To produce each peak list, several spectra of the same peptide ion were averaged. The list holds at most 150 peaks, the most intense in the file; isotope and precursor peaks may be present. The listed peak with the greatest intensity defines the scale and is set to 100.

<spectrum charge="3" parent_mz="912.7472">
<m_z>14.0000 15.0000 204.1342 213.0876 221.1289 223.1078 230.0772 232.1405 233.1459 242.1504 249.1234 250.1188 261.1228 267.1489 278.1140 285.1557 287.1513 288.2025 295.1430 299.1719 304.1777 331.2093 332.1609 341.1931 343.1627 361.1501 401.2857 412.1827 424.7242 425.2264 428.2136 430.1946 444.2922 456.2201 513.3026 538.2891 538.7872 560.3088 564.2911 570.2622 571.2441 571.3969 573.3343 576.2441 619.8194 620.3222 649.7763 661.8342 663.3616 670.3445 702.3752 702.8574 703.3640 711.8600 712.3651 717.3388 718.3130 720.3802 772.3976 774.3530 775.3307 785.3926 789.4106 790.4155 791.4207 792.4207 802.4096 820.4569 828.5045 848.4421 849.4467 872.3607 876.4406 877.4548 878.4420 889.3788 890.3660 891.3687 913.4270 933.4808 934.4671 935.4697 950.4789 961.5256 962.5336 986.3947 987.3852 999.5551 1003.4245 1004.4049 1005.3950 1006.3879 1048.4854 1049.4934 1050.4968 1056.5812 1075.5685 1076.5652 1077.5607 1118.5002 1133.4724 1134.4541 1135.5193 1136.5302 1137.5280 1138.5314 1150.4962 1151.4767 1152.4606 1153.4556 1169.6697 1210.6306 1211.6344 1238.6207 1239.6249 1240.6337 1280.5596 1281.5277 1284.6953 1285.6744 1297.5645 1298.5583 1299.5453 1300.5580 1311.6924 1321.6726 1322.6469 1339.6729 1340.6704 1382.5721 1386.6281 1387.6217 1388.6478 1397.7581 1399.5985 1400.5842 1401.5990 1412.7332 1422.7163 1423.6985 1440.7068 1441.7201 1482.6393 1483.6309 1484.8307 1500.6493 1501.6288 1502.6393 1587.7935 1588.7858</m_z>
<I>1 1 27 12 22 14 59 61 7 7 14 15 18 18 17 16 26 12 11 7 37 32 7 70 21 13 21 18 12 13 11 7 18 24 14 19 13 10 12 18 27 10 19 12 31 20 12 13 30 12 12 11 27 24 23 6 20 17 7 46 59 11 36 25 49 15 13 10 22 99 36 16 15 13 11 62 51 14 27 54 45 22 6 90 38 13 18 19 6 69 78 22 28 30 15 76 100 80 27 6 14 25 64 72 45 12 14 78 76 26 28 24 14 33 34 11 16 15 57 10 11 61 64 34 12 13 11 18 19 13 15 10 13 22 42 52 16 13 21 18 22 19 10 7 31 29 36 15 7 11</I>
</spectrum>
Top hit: ALEGGINFFDTAN[+0.9840]SYSDGSSEEIVGR (95%)
Matched intensity: 17%
Order not fixed by the main ion series: A1-G5, I6-F8, F9-A12, N13-Y15, D17-G18, G25-R26
Annotation: y2 at 232.1405 | y3 at 331.2093 | y4 at 444.2922 | y5 at 573.3343 | y6 at 702.3752 | y7 at 789.4106 | y8 at 876.4406 | y10 at 1048.4854 | y11 at 1135.5193 | y14 at 1500.6493 | b5 at 428.2136 | b8 at 802.4096 | y11-17 at 1118.5002 | y12-18 at 1280.5596 | y14-18 at 1482.6393 | b8-17 at 785.3926 | y2 iso1 at 233.1459 | y7 iso1 at 790.4155 | y8 iso1 at 877.4548 | y10 iso1 at 1049.4934 | y10 iso2 at 1050.4968 | y11 iso1 at 1136.5302 | y11 iso2 at 1137.5280 | y11 iso3 at 1138.5314 | y14-18 iso1 at 1483.6309 | y14 iso1 at 1501.6288 | y14 iso2 at 1502.6393

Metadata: Sample from Escherichia coli. Fragmentation by HCD.